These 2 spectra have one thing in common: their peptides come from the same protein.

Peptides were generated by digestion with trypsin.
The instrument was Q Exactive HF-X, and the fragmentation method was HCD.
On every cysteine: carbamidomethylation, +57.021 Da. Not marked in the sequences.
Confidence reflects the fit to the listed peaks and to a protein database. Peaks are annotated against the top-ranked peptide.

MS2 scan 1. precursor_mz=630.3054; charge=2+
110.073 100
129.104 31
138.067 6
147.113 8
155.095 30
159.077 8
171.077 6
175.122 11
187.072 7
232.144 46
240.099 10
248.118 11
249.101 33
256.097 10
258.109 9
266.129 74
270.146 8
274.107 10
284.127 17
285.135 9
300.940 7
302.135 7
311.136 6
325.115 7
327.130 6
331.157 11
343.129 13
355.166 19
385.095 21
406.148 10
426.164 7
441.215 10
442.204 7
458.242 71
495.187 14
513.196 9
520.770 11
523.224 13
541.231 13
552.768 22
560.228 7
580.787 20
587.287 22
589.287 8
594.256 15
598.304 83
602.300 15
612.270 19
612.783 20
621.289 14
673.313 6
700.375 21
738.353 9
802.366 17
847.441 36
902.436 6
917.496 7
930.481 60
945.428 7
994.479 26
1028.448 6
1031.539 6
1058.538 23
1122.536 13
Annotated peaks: 175.122 y1, 232.144 y2, 458.242 y4, 587.287 y5, 700.375 y6, 847.441 y7, 994.479 y8, 1122.536 y9, 266.129 b2, 802.366 b6, 441.215 y4-17, 930.481 y8-64, 1058.538 y9-64, 552.768 y9-18^2, 248.118 b2-18, 249.101 b2-17, 598.304 prec-64^2, 159.077 int EG-28, 187.072 int EG, 284.127 int PEG, 110.073 imm. H
Best match: HQM[Oxidation]FLEPEGR
P(correct): 99%

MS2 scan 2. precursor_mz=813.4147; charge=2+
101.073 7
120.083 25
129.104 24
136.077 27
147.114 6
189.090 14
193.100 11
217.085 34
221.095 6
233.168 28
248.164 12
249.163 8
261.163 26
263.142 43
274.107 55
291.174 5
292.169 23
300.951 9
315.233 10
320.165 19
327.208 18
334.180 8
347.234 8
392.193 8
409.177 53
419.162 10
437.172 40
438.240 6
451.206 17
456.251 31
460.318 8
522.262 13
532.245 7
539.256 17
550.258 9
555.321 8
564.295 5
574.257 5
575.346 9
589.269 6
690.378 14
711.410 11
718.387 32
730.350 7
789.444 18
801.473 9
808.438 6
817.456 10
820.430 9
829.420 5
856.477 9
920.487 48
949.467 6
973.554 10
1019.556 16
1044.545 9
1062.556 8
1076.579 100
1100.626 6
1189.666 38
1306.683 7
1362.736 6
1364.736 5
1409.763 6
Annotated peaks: 147.114 y1, 248.164 y2, 347.234 y3, 460.318 y4, 575.346 y5, 690.378 y6, 789.444 y7, 920.487 y8, 1019.556 y9, 1076.579 y10, 1189.666 y11, 1409.763 y13, 217.085 b2, 274.107 b3, 437.172 b4, 550.258 b5, 129.104 y1-18, 419.162 b4-18, 532.245 b5-18, 589.269 b6-18, 189.090 a2, 409.177 a4, 522.262 a5, 193.100 int GY-28, 221.095 int GY, 334.180 int GYI, 136.077 imm. Y
Best match: SEGYIGVMVDDLVTK
P(correct): 90%

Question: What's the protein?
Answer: tRNA uridine 5-carboxymethylaminomethyl modification enzyme MnmG (mnmG, A0AAW9JS94, Carnobacterium maltaromaticum).

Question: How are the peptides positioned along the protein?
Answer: HQMFLEPEGR (296-305), SEGYIGVMVDDLVTK (409-423).

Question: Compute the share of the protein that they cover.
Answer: The peptides include 25 of the 632 residues of the protein (4%).